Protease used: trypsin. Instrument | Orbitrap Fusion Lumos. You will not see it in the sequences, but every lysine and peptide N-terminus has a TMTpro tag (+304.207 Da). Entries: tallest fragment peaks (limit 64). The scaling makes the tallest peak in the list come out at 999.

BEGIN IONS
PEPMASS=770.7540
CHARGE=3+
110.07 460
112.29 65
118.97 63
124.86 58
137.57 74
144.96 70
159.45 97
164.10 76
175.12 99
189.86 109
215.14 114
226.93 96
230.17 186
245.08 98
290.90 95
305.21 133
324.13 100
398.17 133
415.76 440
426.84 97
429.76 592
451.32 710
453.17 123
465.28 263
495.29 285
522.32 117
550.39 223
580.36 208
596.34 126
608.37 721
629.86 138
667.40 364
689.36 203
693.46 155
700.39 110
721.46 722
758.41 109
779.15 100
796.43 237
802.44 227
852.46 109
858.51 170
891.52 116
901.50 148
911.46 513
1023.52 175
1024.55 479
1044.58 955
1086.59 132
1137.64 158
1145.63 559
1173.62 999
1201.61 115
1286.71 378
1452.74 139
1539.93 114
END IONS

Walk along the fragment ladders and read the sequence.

A neutral mass of 2309.240 Da follows from the precursor at m/z 770.7540 with charge 3+.

y fragments, read from the C-terminus, starting with one water and one proton (19.018):
y1 451.32: +432.30 = K(+304.21)
y2 580.36: +129.04 = E
y3 667.40: +87.04 = S
y4 796.43: +129.03 = E
y5 911.46: +115.03 = D
y6 1024.55: +113.09 = L/I
y7 1137.64: +113.09 = L/I
y? 1452.74: +315.10 = an open gap
Subtracting the last y ion from MH+: 857.51 = an open gap

b series, N-terminal residue first, counted from a proton (1.007):
b1 495.29: +494.28 = W(+3.99) with the terminal +304.21
b2 608.37: +113.08 = L/I
b3 721.46: +113.09 = L/I
b4 858.51: +137.05 = H
b? 1044.58: +186.07 = maybe W, or A + D, or E + G; order not shown
b? 1173.62: +129.04 = E
b? 1286.71: +113.09 = L/I

What the steps support is W(kyn)LLH<186.07>ELLDESEK; they leave the rest open. Read L as L or I.

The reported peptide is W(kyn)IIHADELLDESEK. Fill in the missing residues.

- AD: calculated 186.064, observed 186.07
Total: 2309.240 Da calculated, 2309.240 Da from the precursor.

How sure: 0.90
Matched peaks: Imm-H at 110.07, internal-DE at 245.08, tag ion at 305.21, internal-HAD at 324.13, b4^2+ at 429.76, y1 at 451.32, internal-HADE at 453.17, b5^2+ at 465.28, b1 at 495.29, y2 at 580.36, b2 at 608.37, y3 at 667.40, a3 at 693.46, b9^2+ at 700.39, b3 at 721.46, y4 at 796.43, b4 at 858.51, y5 at 911.46, y6 at 1024.55, b6 at 1044.58, y7 at 1137.64, a7 at 1145.63, b7 at 1173.62, b8 at 1286.71, y10 at 1452.74